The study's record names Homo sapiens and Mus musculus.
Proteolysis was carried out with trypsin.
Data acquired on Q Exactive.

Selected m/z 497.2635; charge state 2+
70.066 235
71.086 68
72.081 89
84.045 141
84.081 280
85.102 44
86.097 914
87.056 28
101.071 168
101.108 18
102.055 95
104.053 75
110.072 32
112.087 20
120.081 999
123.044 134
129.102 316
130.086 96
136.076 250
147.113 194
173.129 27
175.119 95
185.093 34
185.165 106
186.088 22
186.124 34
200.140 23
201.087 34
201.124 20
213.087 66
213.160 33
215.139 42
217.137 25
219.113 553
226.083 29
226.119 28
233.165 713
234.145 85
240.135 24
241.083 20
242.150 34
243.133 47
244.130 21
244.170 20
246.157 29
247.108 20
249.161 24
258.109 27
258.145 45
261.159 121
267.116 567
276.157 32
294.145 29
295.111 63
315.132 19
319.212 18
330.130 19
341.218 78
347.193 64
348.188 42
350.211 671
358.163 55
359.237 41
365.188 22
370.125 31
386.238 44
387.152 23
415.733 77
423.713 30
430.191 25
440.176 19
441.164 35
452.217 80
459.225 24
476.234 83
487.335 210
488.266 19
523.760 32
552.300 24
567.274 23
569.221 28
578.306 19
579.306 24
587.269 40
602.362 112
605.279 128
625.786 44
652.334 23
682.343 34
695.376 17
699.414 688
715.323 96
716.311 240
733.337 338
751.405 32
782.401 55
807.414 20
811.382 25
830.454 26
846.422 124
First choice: YMPDKLAR, 99%
Calculated monoisotopic mass: 992.5113 Da
Explained intensity: 39%
Bond coverage: 7 of 7
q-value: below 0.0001
Organism: Homo sapiens
Order not shown by the fragments: none
Peaks accounted for: 86.097 immonium L/I, 699.414 y6, 350.211 y6^2+, 267.116 a2, 84.081 immonium K-NH3, 136.076 immonium Y, 70.066 immonium P, 487.335 y4, 602.362 y5, 175.119 y1, 415.733 y7^2+, 104.053 immonium M, 295.111 b2, 359.237 y3, 246.157 y2, 830.454 y7, 244.170 y4^2+, 112.087 immonium R-NH3, 101.108 immonium K
Probably co-isolated: FLQEEAEK, charge 2, m/z 497.25; its peaks: 147.113 y1, 261.159 b2, 276.157 y2, 347.193 y3, 476.234 y4, 605.279 y5, 733.337 y6, 846.422 y7